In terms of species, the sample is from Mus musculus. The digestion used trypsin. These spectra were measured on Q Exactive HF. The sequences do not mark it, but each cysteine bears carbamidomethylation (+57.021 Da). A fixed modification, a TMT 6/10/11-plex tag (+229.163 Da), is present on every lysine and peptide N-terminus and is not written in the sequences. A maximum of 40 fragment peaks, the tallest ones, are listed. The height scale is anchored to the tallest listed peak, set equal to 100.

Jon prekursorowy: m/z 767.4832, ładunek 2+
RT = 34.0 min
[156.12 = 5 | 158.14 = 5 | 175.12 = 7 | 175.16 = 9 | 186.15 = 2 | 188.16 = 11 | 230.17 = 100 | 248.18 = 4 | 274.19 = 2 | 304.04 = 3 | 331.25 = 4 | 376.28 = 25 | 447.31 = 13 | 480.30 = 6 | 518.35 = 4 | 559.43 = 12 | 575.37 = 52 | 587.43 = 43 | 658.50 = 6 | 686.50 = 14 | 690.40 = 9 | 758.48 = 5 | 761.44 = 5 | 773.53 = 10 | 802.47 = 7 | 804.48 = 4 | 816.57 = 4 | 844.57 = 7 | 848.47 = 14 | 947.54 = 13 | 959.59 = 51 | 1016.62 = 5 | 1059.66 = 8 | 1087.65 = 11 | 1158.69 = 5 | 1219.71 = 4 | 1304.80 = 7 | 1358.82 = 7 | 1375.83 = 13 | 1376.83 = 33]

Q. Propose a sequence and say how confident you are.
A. KVSADGAAK
Confidence in the match: 99%
Alternative assignments: none

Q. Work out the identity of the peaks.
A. 230.17 cleaved tag; 376.28 y1; 447.31 y2; 480.30 b5(2+); 518.35 y3; 559.43 a1; 575.37 y4; 587.43 b1; 658.50 a2; 686.50 b2; 690.40 y5; 758.48 precursor-18(2+); 761.44 y6; 773.53 b3; 816.57 a4; 844.57 b4; 848.47 y7; 947.54 y8; 959.59 b5; 1016.62 b6; 1059.66 a7; 1087.65 b7; 1158.69 b8

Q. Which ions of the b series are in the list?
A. b1, b2, b3, b4, b5, b6, b7 and b8.

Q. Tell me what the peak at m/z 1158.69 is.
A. The ion observed at m/z 1158.69 is b8. It represents the first 8 residues (KVSADGAA), charge 1+.

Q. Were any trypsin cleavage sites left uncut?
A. n = 1; after K1.

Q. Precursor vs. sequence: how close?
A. Calculation gives m/z 767.4820, hence an error of +1.5 ppm.